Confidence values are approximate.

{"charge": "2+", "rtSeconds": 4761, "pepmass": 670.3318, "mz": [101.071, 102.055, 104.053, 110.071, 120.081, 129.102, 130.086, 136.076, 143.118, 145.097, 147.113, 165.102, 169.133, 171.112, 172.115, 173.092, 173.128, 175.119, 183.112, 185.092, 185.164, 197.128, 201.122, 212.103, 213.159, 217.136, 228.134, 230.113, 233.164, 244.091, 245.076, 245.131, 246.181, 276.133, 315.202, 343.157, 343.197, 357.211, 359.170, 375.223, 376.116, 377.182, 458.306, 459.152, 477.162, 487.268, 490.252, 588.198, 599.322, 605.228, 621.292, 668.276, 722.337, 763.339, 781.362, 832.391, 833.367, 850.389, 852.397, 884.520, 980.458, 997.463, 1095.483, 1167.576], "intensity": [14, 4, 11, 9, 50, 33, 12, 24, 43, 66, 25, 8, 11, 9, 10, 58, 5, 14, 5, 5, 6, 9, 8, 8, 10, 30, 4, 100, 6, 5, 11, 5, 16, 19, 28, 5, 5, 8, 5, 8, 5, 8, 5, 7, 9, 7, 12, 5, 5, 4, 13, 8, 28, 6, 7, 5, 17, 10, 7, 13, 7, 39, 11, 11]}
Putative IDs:
  TAGIFQTMDEVK 99%
Molecular formula: C58H94N14O20S
Error: +0.1 ppm
Cleavages seen: 10 of 11
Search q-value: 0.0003
Identified fragments: y(1) 147.113, y(2) 246.181, y(3) 375.223, y(4) 490.252, y(5) 621.292, y(6) 722.337, y(7) 850.389, y(8) 997.463, y(10) 1167.576, b(2) 173.092, b(3) 230.113, b(4) 343.197, y(1)-H2O 129.102, y(1)-NH3 130.086, y(3)-H2O 357.211, y(7)-NH3 833.367, b(3)-H2O 212.103, a(2) 145.097, a(4) 315.202, GI-CO internal 143.118, GI internal 171.112, DE internal 245.076, FQ internal 276.133, FQT-H2O internal 359.170, MDE internal 376.116, FQT internal 377.182, TMDE internal 477.162, Q immonium 101.071, E immonium 102.055, M immonium 104.053, F immonium 120.081

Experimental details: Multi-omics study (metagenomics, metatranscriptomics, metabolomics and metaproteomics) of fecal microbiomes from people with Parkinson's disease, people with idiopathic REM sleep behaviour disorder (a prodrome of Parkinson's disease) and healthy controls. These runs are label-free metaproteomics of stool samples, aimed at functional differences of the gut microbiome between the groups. Sample details: organism: human gut metagenome; material: feces. Digestion protease: trypsin. Mass spectrometer: Q Exactive HF.